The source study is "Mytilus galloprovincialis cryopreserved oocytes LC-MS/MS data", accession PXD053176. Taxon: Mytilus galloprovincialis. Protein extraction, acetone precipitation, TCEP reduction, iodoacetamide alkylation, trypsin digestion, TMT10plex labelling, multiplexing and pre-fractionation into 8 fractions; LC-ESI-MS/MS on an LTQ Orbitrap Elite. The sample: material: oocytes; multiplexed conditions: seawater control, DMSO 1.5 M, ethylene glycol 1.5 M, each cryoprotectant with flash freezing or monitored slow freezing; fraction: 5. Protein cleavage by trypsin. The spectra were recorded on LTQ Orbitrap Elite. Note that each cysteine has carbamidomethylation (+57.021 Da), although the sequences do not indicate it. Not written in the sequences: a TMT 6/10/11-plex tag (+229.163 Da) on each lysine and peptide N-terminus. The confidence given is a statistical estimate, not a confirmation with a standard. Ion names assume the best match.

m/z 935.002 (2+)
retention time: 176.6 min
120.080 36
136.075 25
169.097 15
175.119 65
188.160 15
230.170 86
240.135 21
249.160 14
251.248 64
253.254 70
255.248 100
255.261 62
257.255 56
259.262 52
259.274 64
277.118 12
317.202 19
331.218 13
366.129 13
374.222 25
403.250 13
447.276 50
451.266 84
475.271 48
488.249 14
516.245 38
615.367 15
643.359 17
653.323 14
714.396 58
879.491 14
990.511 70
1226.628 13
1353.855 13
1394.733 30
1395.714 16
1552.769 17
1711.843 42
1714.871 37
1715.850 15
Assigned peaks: {"120.08": "imm F", "136.08": "imm Y", "175.12": "y1", "230.17": "cleaved tag", "240.14": "int(PAA)", "317.20": "b1", "366.13": "int(SDY)", "374.22": "b2", "447.28": "a3", "451.27": "y3", "475.27": "b3", "516.25": "int(PAAFE)", "615.37": "a5", "643.36": "b5", "653.32": "y5", "714.40": "b6", "879.49": "y7", "990.51": "b8", "1226.63": "y10", "1394.73": "y12"}
Plausible peptides: {"SGTPAAFEILSDYIR": 0.99}
Mods: only the fixed ones | Formula: C82[13C]4H134N19[15N]O26 | Intensity explained: 51% | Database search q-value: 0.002 | Protein: Vitellogenin (MGAL_10B083961, A0A8B6F3S5) | Protein's organism: Mytilus galloprovincialis | Residues the ladder does not order: P4-A5, F7-E8, S11-D12, Y13-I14